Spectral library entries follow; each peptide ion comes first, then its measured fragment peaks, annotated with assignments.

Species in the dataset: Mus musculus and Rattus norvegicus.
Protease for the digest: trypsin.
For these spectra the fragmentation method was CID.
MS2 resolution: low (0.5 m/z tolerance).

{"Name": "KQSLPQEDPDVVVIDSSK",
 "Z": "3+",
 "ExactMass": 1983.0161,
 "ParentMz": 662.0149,
 "Mz": [286.12,321.19,399.26,436.21,457.30,462.25,470.19,529.99,531.04,549.29,569.88,587.57,605.11,610.63,619.53,626.47,627.37,630.30,632.40,635.47,682.30,706.62,718.62,747.47,748.52,764.62,775.32,781.36,782.47,795.41,796.51,811.66,846.72,880.55,924.56,925.60,926.51,927.62,1058.63,1059.74],
 "rel_int": [14,12,10,22,52,22,28,100,12,53,10,21,16,13,34,13,12,11,16,15,20,12,26,72,24,90,12,30,10,29,11,10,16,11,14,11,51,16,30,20],
 "ion": ["","y3","","y4","b4","","","y10²⁺","","y5","b10²⁺","y11²⁺","","","b11²⁺","","","","","","b6","","b13²⁺","y7","y7 isotope","y14²⁺","b14²⁺","","","","","","","","","","b8","b8 isotope","y10","y10 isotope"]}
Chance of being right: 99%

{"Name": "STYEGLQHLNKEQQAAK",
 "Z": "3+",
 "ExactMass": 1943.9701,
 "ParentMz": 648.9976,
 "Mz": [265.10,293.14,334.19,385.24,386.18,458.77,489.01,545.33,574.61,580.62,583.97,586.44,587.16,595.44,602.88,608.76,613.39,614.42,615.46,616.68,617.39,620.03,622.01,623.36,674.43,704.67,724.57,733.07,779.71,788.65,797.58,798.58,806.36,860.84,861.66,870.34,879.16,880.10,916.57,934.71],
 "rel_int": [3,3,5,3,3,3,3,2,4,6,7,36,3,2,2,18,3,5,3,6,2,12,4,7,4,7,5,88,3,15,54,3,3,3,3,7,100,5,3,2],
 "ion": ["","","b3-H2O","","","","","y5","","","y10²⁺","y15³⁺","","","","","","","","","","y16³⁺","","","y6","y12²⁺","","y13²⁺","","y14-H2O²⁺","y14²⁺","","","","","","y15²⁺","","",""]}
Chance of being right: 99%

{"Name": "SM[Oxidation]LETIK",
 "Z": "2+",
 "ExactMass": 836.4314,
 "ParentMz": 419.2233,
 "Mz": [136.03,147.16,154.02,171.13,200.06,235.08,281.13,343.58,347.26,348.22,352.16,361.08,369.49,373.32,375.70,378.25,380.95,387.22,389.46,390.25,391.22,392.39,430.19,477.09,486.39,489.35,490.35,507.43,520.90,522.07,523.16,543.35,546.34,557.41,570.96,593.38,594.38,603.37,604.02,673.34],
 "rel_int": [4,4,11,5,6,16,4,3,10,6,6,16,3,7,13,8,12,79,4,9,4,6,4,4,6,3,22,4,7,9,4,5,9,5,10,5,3,100,6,4],
 "ion": ["","y1","","","","b2","","","","","","y3","","","y6²⁺","","","","","","","","","b4","","","y4","","","","","","","","","","","y5","","b6-H2O"]}
Chance of being right: 99%